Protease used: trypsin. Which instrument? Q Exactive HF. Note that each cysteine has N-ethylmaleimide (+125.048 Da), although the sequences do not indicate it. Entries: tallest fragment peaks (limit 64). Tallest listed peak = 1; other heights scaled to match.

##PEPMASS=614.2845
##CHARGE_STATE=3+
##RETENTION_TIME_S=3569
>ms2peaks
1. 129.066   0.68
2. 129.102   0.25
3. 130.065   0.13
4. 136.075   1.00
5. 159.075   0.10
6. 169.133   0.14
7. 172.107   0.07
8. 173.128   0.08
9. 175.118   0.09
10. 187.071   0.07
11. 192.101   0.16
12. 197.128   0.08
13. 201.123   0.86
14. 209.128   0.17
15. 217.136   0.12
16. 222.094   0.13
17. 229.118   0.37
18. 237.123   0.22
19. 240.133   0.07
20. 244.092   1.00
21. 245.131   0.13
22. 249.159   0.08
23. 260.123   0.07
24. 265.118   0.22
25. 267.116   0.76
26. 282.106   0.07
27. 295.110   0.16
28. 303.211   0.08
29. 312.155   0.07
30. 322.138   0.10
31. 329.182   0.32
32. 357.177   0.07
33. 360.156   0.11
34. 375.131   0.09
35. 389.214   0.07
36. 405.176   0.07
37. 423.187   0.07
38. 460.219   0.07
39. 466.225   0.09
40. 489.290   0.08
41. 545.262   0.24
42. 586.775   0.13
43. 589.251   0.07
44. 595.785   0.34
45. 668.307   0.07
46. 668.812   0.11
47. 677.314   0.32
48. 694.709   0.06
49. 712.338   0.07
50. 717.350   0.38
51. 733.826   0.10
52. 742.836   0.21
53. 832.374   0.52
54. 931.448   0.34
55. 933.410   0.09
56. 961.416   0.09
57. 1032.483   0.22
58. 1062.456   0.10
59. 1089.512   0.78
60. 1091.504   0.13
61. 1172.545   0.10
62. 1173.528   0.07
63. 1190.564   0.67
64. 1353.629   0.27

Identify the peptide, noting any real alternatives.
1. GADIMYTGTVDCWRK (confidence 99%)

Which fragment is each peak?
129.07 b2; 129.10 y1-H2O; 136.08 Imm-Y; 159.08 int. TG; 173.13 int. TV-CO; 187.07 int. AD; 201.12 int. TV; 217.14 int. IM-CO; 229.12 int. DI; 237.12 int. YT-CO; 244.09 b3; 245.13 int. IM; 260.12 int. TGT; 265.12 int. YT; 267.12 int. MY-CO; 295.11 int. MY; 303.21 y2; 322.14 int. YTG; 329.18 a4; 357.18 b4; 360.16 int. DIM; 423.19 int. YTGT; 466.23 y6^2; 489.29 y3; 545.26 y8^2; 586.78 y9-H2O^2; 595.79 y9^2; 668.31 y10-H2O^2; 668.81 y10-NH3^2; 677.31 y10^2; 717.35 y4; 733.83 y11-H2O^2; 742.84 y11^2; 832.37 y5; 931.45 y6; 1032.48 y7; 1089.51 y8; 1172.55 y9-H2O; 1173.53 y9-NH3; 1190.56 y9; 1353.63 y10

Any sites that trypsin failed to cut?
After R14; 1 in total.

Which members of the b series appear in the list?
b2, b3 and b4.

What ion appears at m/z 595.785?
m/z 595.785 is y9^2: the last 9 residues (TGTVDCWRK), charge 2+.